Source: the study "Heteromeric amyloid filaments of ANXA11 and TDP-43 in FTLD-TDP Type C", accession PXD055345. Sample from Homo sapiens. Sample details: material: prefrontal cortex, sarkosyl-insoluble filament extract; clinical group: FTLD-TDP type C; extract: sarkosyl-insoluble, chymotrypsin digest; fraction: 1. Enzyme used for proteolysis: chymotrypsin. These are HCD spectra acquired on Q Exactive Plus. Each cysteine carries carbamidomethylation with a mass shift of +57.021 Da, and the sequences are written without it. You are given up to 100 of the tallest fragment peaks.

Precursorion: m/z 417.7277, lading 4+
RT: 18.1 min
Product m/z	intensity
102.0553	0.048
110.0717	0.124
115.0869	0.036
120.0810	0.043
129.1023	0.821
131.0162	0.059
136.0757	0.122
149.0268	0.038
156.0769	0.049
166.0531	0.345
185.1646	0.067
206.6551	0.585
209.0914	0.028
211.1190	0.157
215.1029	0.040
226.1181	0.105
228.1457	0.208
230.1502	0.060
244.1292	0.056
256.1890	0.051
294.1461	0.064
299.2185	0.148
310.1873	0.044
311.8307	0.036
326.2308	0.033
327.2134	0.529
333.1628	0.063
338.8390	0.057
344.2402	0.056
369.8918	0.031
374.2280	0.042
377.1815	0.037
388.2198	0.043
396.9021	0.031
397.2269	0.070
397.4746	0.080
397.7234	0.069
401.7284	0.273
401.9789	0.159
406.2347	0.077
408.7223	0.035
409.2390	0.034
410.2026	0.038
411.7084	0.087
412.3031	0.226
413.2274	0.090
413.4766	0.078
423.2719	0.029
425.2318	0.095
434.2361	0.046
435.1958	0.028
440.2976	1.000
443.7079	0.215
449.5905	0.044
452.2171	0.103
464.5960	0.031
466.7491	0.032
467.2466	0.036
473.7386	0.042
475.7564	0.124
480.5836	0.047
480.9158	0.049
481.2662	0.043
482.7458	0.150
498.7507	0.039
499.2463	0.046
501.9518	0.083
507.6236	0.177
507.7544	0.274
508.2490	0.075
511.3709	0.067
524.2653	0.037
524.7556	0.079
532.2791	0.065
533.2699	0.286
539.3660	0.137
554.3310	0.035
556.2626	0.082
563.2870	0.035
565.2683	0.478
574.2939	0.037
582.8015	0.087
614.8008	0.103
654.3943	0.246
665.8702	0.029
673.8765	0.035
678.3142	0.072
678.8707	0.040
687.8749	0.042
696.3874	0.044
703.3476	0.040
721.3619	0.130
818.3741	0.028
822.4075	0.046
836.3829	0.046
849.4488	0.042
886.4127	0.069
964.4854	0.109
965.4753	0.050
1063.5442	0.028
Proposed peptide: ARVIVDKYRDGTKM[+15.9949]
Match probability: 0.99
Theoretical neutral mass: 1666.8825 Da | Bonds covered: 9 of 13 | Protein's organism: Homo sapiens | Precursor neutral mass: 1666.882 Da
Explained peaks: {"b4": 440.2976, "b3": 327.2134, "y9++": 565.2683, "y1": 166.0531, "y9-CH4SO++": 533.2699, "y8++": 507.7544, "precursor-CH4SO++++": 401.7284, "b6": 654.3943, "a4": 412.3031, "y7++": 443.7079, "b2": 228.1457, "precursor-CH4SO++++ iso1": 401.9789, "b2-NH3": 211.1190, "a3": 299.2185, "b5": 539.3660, "y8-CH4SO++": 475.7564, "imm. Y": 136.0757, "y10++": 614.8008, "y4": 452.2171, "precursor-H2O++++": 413.2274, "y10-CH4SO++": 582.8015, "y7-CH4SO++": 411.7084, "y9-H2O++": 556.2626, "precursor-H2O++++ iso1": 413.4766, "b10+++": 406.2347, "y7": 886.4127, "a5": 511.3709, "y2": 294.1461, "y2-CH4SO": 230.1502, "y8+++": 338.8390, "int DK": 244.1292, "y1-CH4SO": 102.0553, "y7-CH4SO": 822.4075, "y8-NH3++": 499.2463, "b3-NH3": 310.1873, "y4-CH4SO": 388.2198, "b12++": 687.8749, "int VD": 215.1029, "b12-H2O++": 678.8707, "y8-H2O++": 498.7507, "y10+++": 410.2026, "y9+++": 377.1815, "b4-NH3": 423.2719, "int YRD": 435.1958}